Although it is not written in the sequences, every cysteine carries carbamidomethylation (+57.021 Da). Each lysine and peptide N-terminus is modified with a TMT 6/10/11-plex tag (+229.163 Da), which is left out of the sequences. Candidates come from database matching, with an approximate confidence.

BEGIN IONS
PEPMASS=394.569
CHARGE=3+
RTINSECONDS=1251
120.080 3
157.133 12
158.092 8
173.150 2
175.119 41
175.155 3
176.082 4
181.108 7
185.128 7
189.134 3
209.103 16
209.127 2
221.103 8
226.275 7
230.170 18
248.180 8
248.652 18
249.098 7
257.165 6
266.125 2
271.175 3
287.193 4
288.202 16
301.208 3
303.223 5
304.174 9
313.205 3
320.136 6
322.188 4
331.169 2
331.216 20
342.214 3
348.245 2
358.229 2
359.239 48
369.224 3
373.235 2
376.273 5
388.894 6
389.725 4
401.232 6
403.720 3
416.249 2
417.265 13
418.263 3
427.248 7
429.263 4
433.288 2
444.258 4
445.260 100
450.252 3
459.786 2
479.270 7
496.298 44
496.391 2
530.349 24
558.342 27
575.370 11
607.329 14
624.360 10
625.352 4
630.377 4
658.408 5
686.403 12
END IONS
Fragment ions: internal-AI-CO (157.133), y1-NH3 (158.092), y1 (175.119), internal-HA-CO (181.108), internal-AI (185.128), internal-HA (209.103), cleaved tag (230.170), y4^2 (248.652), internal-QH (266.125), y2-NH3 (271.175), y2 (288.202), a1 (303.223), internal-HAI (322.188), b1 (331.216), y3-NH3 (342.214), y3 (359.239), y6^2 (369.224), prec-NH3^3 (388.894), b5-NH3^2 (403.720), a2 (417.265), b2-H2O (427.248), b2 (445.260), y4-NH3 (479.270), y4 (496.298), a3 (530.349), b3 (558.342), y5-NH3 (607.329), y5 (624.360), a4 (658.408), b4 (686.403)
Proposed peptide: TNLQHAIR (confidence 99%)
Modified residues: only the fixed ones
Elemental formula: C48[13C]4H89N16[15N]O14
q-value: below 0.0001
Source protein: Isoform 2 of Cohesin subunit SA-2 (STAG2, Q8N3U4-2)
Protein positions: 1187-1194
Stretches of unproven order: none

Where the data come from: Taxonomy: Homo sapiens. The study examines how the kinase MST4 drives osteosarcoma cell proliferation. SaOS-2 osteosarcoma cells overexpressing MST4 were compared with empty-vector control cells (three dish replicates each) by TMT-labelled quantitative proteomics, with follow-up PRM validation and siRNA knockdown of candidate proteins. Sample conditions: strain: SaOS-2; material: osteosarcoma cells; tmt mix: MST4 overexpression and empty vector control, three replicates each. The proteins had been digested by trypsin. For these measurements the instrument was Orbitrap Fusion and fragmentation was done by HCD.